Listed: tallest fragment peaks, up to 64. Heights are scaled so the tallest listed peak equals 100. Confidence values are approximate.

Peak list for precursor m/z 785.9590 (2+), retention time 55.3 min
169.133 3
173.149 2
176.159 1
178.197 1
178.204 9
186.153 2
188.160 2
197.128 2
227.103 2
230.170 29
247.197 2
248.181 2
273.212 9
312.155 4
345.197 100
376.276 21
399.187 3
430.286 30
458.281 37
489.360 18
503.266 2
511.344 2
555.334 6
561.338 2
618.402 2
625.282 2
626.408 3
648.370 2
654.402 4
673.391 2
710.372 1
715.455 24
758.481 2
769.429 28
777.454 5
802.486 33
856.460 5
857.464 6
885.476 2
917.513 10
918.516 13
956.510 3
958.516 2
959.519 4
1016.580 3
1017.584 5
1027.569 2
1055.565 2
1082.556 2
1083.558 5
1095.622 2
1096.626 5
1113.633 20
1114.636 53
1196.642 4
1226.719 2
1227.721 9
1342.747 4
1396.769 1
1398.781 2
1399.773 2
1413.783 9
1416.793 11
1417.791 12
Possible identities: {"[TMT6plex]-DIPVDSPELK[TMT6plex]": "99%"}
Molecular formula: C65[13C]8H121N13[15N]2O22
Calculated mass: 1569.9020 Da
Error: +0.9 ppm
Backbone bonds with an ion: 9 of 9
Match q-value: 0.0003
Measured neutral mass: 1569.903 Da
Order taken from the database: none
Peak assignments:
| m/z | ion |
|---|---|
| 376.276 | y1 |
| 489.360 | y2 |
| 618.402 | y3 |
| 715.455 | y4 |
| 802.486 | y5 |
| 917.513 | y6 |
| 1016.580 | y7 |
| 1113.633 | y8 |
| 1226.719 | y9 |
| 345.197 | b1 |
| 458.281 | b2 |
| 555.334 | b3 |
| 654.402 | b4 |
| 769.429 | b5 |
| 856.460 | b6 |
| 1082.556 | b8 |
| 1095.622 | y8-H2O |
| 430.286 | a2 |
| 626.408 | a4 |
| 169.133 | PV-CO internal |
| 197.128 | PV internal |
| 227.103 | PE internal |
| 312.155 | PVD internal |
| 399.187 | PVDS internal |
| 625.282 | PVDSPE internal |
| 230.170 | whole tag |

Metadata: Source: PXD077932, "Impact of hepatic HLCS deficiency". The sample under study is from Mus musculus. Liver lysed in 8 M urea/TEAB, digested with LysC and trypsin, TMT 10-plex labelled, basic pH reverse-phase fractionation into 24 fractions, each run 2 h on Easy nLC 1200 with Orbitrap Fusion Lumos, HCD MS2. Sample details: run type: fraction series; material: liver; genotype: Hlcs floxed; time: 24 h fasted; tmt mix: eGFP-injected control and iCre-injected Hlcs liver knockout; fraction: 16. The protease here was trypsin. Fragmentation by HCD; spectra measured on Orbitrap Fusion Lumos.